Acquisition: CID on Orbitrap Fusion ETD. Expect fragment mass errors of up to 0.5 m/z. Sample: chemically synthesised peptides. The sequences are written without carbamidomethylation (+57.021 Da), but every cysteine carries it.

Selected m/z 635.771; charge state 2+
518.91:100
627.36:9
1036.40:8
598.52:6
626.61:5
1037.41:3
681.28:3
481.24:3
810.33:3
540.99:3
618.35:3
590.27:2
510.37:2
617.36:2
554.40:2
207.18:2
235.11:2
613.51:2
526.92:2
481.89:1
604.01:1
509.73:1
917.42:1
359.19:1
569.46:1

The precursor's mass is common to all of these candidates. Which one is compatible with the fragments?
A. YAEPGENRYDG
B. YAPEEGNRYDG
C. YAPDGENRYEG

Candidate B.

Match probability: 99%
Labelled peaks: b2+ = 235.11, y9++ = 518.91, b9++ = 540.99, b5+ = 590.27, b10++ = 598.52, y6+ = 681.28, y7+ = 810.33, b8+ = 917.42, y9+ = 1036.40, y9+ iso1 = 1037.41